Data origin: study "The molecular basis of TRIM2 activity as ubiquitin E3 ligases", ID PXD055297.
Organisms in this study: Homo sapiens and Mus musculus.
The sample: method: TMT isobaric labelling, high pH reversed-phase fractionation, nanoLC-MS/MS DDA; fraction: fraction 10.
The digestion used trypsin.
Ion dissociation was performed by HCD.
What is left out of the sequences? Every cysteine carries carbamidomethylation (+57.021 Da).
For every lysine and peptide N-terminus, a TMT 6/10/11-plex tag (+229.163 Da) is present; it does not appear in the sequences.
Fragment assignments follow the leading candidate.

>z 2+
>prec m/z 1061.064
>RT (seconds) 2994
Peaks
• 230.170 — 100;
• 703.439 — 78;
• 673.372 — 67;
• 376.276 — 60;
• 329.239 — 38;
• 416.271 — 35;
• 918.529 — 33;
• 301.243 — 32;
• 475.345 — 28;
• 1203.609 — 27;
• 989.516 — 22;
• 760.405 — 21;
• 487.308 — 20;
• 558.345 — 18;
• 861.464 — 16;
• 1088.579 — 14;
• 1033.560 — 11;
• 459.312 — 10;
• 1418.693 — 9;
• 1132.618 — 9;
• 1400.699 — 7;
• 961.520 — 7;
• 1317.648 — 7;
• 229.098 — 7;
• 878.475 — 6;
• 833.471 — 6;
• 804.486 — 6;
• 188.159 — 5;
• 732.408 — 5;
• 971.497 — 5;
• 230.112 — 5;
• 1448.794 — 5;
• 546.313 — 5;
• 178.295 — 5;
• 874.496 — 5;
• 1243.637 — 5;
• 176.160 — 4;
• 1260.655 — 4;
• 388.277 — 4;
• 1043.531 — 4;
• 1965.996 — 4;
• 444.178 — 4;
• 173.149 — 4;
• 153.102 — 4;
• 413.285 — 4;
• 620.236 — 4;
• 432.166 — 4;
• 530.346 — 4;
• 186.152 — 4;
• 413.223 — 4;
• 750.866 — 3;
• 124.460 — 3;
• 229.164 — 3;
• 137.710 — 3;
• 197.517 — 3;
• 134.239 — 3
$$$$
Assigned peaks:
376.276  y1 +K
475.345  y2 +V
703.439  y4 +PM
804.486  y5 +T
918.529  y7 +GG
1033.560  y8 +D
1132.618  y9 +V
329.239  b1 +V
416.271  b2 +S
487.308  b3 +A
558.345  b4 +A
673.372  b5 +D
760.405  b6 +S
989.516  b8 +TQ
1088.579  b9 +V
1203.609  b10 +D
1317.648  b12 +GG
1418.693  b13 +T
971.497  b8-H2O
1400.699  b13-H2O
301.243  a1
388.277  a2
459.312  a3
732.408  a6
961.520  a8
230.112  int. TQ
230.170  whole tag
Putative peptide: VSAADSTQVDGGTPMVK
Estimated probability: 99%
PTMs: only the fixed ones; Molecular formula: C84[13C]8H155N21[15N]2O31S; Cleavages seen: 13 of 16; Protein: Band 4.1-like protein 1 (Epb41l1, Q9Z2H5); Position in protein: 720-736